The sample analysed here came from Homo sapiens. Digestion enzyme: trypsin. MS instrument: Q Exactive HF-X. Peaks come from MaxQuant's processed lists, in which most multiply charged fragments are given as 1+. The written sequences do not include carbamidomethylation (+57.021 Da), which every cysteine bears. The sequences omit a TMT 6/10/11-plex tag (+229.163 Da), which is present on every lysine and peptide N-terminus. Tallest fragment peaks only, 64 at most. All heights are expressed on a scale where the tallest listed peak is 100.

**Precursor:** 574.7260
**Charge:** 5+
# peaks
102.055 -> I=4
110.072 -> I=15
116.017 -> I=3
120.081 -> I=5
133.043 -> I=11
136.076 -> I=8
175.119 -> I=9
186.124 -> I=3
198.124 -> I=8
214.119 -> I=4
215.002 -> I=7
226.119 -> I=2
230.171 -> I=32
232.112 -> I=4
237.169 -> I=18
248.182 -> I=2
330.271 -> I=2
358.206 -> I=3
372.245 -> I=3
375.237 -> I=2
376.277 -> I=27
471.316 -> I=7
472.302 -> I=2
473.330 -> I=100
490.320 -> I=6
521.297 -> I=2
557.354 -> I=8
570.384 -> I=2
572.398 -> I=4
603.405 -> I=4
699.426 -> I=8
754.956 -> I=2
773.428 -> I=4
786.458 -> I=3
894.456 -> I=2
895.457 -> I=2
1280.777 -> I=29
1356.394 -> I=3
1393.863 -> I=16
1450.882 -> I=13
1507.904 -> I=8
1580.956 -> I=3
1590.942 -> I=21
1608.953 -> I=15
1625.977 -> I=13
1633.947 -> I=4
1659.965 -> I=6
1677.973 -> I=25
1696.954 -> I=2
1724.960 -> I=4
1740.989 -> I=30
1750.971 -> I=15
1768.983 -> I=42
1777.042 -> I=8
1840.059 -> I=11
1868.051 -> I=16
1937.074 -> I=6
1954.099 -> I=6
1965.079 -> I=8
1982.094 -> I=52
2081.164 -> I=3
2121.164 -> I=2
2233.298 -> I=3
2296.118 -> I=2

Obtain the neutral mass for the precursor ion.
2868.594 Da, where the mass equals 5 times (m/z − 1.00728).

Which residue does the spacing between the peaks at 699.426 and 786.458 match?
That is a gap of 87.032, so it matches serine (S) (residue mass 87.032).

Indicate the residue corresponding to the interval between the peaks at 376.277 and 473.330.
Here the gap is 97.053, a match for proline (P) with its residue mass of 97.053.

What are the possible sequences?
AAVVESHKLGGTCVNVGCVPK (prob. 99%)

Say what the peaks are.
[(102.055, "immonium E"), (110.072, "immonium H"), (133.043, "immonium C(cam)"), (186.124, "int VN-CO"), (214.119, "int VN"), (230.171, "cleaved tag"), (237.169, "y2++"), (358.206, "y4-NH3++"), (372.245, "b2"), (376.277, "y1"), (471.316, "b3"), (473.330, "y2"), (570.384, "b4"), (572.398, "y3"), (699.426, "b5"), (786.458, "b6"), (1280.777, "b8"), (1393.863, "b9"), (1450.882, "b10"), (1507.904, "b11"), (1580.956, "a12"), (1590.942, "b12-H2O"), (1608.953, "b12"), (1740.989, "a13"), (1750.971, "b13-H2O"), (1768.983, "b13"), (1840.059, "a14"), (1868.051, "b14"), (1954.099, "a15"), (1965.079, "b15-NH3"), (1982.094, "b15"), (2081.164, "b16"), (2121.164, "b17-NH3")]

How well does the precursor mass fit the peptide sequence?
Calc. m/z 574.7257, error +0.5 ppm.

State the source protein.
Glutathione reductase, mitochondrial (GSR, P00390), residues 90 to 110.

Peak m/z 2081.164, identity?
The signal at m/z 2081.164 corresponds to b16, namely the first 16 residues (AAVVESHKLGGTCVNV), charge 1+.

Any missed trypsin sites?
The enzyme failed to cut after K8, giving a count of 1.